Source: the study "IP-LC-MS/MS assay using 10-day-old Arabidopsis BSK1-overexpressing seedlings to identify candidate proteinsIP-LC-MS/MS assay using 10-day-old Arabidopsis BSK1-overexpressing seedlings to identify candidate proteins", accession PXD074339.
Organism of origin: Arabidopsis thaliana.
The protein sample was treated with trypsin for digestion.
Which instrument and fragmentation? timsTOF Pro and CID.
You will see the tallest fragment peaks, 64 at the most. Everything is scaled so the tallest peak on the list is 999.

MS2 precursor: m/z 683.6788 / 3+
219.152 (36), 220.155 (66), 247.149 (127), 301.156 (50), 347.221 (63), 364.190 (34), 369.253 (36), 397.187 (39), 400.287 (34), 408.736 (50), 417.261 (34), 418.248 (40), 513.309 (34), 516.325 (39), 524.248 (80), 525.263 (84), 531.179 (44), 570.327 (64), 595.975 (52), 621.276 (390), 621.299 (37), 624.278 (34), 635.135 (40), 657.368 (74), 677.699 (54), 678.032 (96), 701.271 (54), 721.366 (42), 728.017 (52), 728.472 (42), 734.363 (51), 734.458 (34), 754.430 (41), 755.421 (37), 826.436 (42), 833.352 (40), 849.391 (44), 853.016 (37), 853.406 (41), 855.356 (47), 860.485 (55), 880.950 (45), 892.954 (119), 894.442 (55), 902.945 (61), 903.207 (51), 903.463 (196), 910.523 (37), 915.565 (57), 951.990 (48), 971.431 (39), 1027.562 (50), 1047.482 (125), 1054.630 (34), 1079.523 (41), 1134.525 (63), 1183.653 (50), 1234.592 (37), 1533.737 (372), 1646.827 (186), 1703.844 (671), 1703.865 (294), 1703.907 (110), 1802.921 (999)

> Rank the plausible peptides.
FVVGLGDKVSPTDIEEGMR
Probability: 99%

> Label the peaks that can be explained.
219.152: a2; 247.149: b2; 301.156: internal-GDK; 369.253: internal-VVGL; 408.736: b8++; 516.325: b5; 524.248: y9++; 621.276: y5; 677.699: precursor-H2O+++; 678.032: precursor-H2O+++ 13C; 734.363: y6; 849.391: y7; 892.954: y17-H2O++; 1047.482: y9; 1134.525: y10; 1183.653: b12-NH3; 1533.737: y14; 1646.827: y15; 1703.844: y16; 1802.921: y17

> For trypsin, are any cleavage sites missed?
1: after K8.